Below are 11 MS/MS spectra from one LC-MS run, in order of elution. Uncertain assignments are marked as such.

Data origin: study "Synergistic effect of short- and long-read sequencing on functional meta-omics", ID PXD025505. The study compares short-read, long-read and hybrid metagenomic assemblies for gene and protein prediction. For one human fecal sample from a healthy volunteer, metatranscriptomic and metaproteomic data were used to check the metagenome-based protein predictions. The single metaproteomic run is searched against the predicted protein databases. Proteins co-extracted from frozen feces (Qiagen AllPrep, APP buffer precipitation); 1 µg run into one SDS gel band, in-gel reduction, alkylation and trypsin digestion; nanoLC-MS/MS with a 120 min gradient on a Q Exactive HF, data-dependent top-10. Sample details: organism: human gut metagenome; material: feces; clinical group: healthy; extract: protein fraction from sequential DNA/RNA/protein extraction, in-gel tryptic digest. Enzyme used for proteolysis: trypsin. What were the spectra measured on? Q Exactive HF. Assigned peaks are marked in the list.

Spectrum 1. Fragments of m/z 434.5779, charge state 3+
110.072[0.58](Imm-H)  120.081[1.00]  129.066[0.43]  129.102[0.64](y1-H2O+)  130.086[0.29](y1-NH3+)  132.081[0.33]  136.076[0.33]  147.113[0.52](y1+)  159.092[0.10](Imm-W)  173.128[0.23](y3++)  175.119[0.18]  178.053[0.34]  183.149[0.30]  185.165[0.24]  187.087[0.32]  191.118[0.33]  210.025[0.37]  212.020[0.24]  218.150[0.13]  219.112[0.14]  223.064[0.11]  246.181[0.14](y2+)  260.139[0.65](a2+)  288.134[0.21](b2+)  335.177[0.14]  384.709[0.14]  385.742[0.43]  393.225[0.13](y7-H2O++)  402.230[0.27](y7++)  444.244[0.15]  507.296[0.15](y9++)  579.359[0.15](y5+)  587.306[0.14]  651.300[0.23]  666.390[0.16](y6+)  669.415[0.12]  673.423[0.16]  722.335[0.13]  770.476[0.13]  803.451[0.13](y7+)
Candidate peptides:
1. TWPLHSPHVVK isolated at M+1 - confident, 99%
Modified residues: none
Calculated mass: 1299.7088 Da
Matched intensity: 40%

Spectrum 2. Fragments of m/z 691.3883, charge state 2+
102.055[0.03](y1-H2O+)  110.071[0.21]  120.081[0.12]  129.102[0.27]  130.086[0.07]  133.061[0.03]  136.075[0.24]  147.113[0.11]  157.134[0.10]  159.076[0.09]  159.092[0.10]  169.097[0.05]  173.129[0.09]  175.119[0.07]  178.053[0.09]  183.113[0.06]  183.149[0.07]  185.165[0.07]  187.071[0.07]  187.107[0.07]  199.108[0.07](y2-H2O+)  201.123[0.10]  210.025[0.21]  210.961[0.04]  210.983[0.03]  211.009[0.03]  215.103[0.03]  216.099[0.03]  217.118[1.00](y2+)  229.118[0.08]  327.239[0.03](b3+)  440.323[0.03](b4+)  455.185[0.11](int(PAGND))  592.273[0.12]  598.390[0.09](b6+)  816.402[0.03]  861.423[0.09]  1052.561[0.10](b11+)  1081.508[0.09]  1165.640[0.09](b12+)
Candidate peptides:
1. KVVISAPAGNDLPT - fairly confident, 90%
Modified residues: none
Calculated mass: 1380.7613 Da
Matched intensity: 35%

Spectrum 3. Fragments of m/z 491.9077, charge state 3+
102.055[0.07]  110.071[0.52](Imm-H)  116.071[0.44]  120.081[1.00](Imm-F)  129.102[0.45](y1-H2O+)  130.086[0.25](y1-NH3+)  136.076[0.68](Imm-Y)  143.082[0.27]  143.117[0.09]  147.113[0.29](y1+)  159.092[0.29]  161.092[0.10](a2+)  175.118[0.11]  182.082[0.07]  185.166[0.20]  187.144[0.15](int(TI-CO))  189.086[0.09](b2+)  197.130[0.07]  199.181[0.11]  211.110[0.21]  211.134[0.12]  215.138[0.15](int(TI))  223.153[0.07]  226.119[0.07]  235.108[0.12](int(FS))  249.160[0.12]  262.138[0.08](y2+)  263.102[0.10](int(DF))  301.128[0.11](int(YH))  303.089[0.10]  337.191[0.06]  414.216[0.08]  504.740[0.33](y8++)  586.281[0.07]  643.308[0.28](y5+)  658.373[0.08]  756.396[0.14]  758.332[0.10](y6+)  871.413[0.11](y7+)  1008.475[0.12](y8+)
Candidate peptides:
1. STIYHIDFSFDK isolated at M+1 - confident, 99%
Modified residues: none
Calculated mass: 1471.6983 Da
Matched intensity: 64%

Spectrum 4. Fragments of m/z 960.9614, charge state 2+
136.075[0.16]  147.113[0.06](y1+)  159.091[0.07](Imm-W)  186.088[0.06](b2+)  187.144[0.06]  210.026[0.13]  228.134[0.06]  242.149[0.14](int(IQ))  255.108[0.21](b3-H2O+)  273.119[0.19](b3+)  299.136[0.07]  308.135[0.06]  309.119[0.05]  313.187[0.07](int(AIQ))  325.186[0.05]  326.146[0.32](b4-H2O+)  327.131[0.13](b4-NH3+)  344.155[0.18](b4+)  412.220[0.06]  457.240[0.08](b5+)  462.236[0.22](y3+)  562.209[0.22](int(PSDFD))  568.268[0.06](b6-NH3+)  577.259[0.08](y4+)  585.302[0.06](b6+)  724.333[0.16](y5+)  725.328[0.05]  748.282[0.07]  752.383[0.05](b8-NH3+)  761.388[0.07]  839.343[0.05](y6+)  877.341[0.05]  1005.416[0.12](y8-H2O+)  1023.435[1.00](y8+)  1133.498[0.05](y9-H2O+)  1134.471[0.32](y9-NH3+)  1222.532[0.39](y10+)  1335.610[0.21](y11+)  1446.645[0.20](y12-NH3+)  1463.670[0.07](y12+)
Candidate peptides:
1. ANSAIQLAQPSDFDWEK isolated at M+1 - confident, 99%
Modified residues: none
Calculated mass: 1918.9061 Da
Matched intensity: 84%

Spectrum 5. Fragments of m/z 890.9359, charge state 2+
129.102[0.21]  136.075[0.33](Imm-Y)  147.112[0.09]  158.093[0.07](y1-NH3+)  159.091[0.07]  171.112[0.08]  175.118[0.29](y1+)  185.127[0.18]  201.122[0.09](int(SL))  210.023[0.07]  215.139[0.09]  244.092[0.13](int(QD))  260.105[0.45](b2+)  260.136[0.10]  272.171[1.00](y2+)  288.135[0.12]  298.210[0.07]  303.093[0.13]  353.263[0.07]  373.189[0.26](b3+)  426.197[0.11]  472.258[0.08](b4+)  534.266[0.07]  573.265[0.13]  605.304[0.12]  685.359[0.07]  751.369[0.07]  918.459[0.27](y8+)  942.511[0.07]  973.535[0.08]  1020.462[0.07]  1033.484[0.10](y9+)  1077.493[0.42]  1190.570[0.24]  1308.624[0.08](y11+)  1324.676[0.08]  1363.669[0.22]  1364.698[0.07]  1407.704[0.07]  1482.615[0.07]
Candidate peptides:
1. MQIVFQDPYASLDPR isolated at M+1 - fairly confident, 95%
2. NGAFSLIGGGDSVAC(+57.02)INK isolated at M+1 - doubtful, 5%
Modified residues: none
Calculated mass: 1778.8662 Da
Matched intensity: 49%

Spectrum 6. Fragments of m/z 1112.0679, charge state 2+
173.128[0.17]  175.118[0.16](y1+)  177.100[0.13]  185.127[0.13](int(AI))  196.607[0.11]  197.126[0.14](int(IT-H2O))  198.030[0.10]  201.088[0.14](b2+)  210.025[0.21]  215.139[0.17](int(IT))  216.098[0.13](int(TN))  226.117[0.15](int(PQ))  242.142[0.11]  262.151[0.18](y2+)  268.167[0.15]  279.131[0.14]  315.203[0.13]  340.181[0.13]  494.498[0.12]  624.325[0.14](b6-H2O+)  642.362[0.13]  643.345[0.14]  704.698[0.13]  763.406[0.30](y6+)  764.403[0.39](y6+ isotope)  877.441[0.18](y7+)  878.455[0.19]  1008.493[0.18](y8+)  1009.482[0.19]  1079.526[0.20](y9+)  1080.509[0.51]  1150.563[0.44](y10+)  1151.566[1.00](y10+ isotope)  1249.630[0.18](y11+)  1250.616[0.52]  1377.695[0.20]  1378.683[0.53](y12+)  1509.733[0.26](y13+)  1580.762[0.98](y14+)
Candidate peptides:
1. EAITNIAMQ(+0.98)VAAMNPQYISR isolated at M+1 - leaning, 75%
2. EAITNIAMQVAAMN(+0.98)PQYISR isolated at M+1 - doubtful, 5%
3. EAITNIAMQVAAMNPQYISR isolated at M+2 - doubtful, 5%
4. none of these - doubtful, 15%

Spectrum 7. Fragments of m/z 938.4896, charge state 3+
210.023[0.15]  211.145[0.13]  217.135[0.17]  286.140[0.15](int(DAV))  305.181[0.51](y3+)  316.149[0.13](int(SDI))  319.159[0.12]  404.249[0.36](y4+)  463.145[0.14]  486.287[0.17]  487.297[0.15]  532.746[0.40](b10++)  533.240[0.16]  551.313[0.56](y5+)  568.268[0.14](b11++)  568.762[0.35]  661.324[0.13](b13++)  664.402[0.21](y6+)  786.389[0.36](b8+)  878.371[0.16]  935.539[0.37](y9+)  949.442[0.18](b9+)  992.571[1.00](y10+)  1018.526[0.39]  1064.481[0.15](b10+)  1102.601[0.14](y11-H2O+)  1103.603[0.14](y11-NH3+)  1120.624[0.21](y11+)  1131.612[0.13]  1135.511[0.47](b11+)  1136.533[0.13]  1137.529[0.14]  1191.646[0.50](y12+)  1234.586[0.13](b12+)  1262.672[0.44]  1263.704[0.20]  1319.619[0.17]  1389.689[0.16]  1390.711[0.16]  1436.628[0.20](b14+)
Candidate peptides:
1. SVGKVDEAYDAVSDIAAQGGTILFVGTK isolated at M+2 - fairly confident, 90%
Modified residues: none
Calculated mass: 2810.4338 Da
Matched intensity: 64%

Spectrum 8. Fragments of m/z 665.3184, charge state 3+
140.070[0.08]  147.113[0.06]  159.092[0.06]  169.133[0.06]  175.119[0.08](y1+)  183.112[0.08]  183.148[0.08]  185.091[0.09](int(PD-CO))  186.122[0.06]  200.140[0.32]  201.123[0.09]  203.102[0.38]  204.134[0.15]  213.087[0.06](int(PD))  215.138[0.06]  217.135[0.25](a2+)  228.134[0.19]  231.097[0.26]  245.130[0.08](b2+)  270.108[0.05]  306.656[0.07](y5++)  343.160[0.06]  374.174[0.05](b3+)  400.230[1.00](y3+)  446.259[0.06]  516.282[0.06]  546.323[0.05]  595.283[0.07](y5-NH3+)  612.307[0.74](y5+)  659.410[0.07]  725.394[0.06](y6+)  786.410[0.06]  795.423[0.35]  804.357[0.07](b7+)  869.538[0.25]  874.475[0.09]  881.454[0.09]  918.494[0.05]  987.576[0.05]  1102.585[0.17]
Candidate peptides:
1. IMELMDAVDSYIPDPQR isolated at M+1 - fairly confident, 90%
Modified residues: none
Calculated mass: 1991.9332 Da
Matched intensity: 44%

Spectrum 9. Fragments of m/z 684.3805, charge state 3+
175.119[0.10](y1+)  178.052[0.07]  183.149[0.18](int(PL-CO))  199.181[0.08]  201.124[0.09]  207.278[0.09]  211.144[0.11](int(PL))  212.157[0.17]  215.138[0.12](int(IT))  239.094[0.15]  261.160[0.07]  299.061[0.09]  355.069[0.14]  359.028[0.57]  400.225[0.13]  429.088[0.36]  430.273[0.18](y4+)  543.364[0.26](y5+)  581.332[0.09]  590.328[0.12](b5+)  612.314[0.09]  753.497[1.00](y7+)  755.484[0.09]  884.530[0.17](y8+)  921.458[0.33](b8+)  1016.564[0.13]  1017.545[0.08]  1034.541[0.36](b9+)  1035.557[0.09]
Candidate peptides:
1. EHPLITTELMMPILGVVR isolated at M+2 - fairly confident, 90%
Modified residues: none
Calculated mass: 2048.1162 Da
Matched intensity: 53%

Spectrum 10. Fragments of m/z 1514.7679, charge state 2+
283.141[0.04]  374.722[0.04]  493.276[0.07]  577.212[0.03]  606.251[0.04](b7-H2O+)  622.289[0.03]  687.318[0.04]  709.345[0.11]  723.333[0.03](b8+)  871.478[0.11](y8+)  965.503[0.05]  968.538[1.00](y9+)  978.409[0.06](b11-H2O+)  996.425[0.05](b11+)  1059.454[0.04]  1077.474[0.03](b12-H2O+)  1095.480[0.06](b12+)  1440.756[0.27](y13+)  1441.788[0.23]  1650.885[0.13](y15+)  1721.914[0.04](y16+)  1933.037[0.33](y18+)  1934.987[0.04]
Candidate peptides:
1. TSSGGSFVASDVPNAPIPDLFPPGQITDLK isolated at M+1 - fairly confident, 85%
2. none of these - doubtful, 15%
Modified residues: none
Calculated mass: 3026.5237 Da
Matched intensity: 75%

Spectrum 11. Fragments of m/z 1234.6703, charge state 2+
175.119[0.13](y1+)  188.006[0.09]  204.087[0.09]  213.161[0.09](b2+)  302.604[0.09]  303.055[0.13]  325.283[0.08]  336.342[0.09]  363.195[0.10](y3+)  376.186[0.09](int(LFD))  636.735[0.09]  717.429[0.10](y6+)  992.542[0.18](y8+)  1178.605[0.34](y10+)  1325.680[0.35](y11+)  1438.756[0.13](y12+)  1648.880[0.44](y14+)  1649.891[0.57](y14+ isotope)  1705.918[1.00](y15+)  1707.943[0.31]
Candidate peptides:
1. VLFDSSIGPLLFADQFLQLSTR isolated at M+1 - fairly confident, 90%
Modified residues: none
Calculated mass: 2466.3159 Da
Matched intensity: 78%